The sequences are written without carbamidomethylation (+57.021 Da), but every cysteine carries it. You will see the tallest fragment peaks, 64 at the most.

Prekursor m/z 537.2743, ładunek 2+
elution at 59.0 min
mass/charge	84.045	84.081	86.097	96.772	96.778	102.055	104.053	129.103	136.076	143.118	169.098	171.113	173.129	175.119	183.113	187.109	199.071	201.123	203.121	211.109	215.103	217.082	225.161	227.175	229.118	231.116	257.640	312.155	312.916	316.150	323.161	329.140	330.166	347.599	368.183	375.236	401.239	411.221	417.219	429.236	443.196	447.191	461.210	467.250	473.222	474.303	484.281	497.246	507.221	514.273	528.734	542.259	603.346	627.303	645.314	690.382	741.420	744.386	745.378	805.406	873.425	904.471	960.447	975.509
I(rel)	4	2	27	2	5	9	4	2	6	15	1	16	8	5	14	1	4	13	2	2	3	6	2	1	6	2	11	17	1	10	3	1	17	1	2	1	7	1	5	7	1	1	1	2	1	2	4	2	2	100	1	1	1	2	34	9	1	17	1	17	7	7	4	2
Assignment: LSEVMPGAGGR - 0.99
Elemental formula: C44H76N14O15S | Share of listed intensity explained: 74% | Cleavages seen: 6 of 10 | Protein: Ribonuclease I (rna, P21338) | Observed mass: 1072.534 Da
What each peak is:
m/z 84.045: imm. E-H2O
m/z 86.097: imm. L/I
m/z 102.055: imm. E
m/z 104.053: imm. M
m/z 173.129: a2
m/z 175.119: y1
m/z 183.113: b2-H2O
m/z 199.071: internal-SE-H2O
m/z 201.123: b2
m/z 203.121: internal-VM-CO
m/z 211.109: internal-EV-H2O
m/z 217.082: internal-SE
m/z 229.118: internal-EV
m/z 231.116: internal-VM
m/z 257.640: y6²⁺
m/z 312.155: b3-H2O
m/z 316.150: internal-SEV
m/z 323.161: y7²⁺
m/z 330.166: b3
m/z 401.239: a4
m/z 411.221: b4-H2O
m/z 417.219: y5
m/z 429.236: b4
m/z 447.191: internal-SEVM
m/z 497.246: y6-NH3
m/z 514.273: y6
m/z 542.259: b5-H2O
m/z 645.314: y7
m/z 744.386: y8
m/z 873.425: y9
Probably mixed in: VAVDSEVTVR/2 at m/z 537.79, with b2 171.113, y3 375.236, y4 474.303, y5 603.346, y6 690.382, y7 805.406, y8 904.471, y9 975.509

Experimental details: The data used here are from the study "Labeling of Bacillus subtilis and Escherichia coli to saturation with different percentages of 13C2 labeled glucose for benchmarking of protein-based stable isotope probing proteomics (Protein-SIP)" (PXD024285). Species in the dataset: Escherichia coli and Bacillus subtilis subsp. subtilis 6051-HGW. Benchmark for protein-based stable isotope probing: Escherichia coli and Bacillus subtilis pure cultures were grown to saturation labeling with glucose in which 0 to 10% was replaced by single-carbon labeled 13C2 glucose (eight levels, triplicate cultures). Proteomes were measured to test algorithms estimating 13C content of peptides. Experimental condition: strain: K12; material: cells; medium: M9 minimal medium with glucose; treatment: glucose-2-13C labeling; dose: 0% 13C2 glucose (natural abundance). The proteins were cleaved with trypsin. Which instrument and fragmentation? Q Exactive Plus and HCD.